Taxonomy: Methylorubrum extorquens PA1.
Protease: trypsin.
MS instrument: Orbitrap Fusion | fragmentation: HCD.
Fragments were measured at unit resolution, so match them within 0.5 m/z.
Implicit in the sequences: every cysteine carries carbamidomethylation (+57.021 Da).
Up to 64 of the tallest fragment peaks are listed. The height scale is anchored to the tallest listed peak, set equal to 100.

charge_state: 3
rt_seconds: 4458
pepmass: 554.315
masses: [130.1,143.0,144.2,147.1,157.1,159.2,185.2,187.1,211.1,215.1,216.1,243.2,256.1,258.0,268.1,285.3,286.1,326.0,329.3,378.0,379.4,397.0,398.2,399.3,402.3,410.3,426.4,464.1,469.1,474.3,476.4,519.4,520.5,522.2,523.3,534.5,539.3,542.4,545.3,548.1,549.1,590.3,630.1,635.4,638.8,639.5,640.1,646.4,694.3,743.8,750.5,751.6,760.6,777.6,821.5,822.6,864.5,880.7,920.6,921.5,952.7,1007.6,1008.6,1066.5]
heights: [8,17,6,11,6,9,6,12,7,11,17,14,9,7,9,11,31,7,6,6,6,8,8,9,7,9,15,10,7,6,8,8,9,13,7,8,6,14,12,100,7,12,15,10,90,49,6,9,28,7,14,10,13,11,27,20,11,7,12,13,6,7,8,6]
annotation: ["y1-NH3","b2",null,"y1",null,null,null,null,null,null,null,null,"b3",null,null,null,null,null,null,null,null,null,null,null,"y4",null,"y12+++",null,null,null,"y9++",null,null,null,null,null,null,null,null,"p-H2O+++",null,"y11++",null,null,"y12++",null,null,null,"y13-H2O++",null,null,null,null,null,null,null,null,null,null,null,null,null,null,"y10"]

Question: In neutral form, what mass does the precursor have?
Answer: A neutral mass of 1659.923 Da follows from (m/z − 1.00728) × 3.

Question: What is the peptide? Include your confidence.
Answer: AALEPLDAHLVEALAK (99%)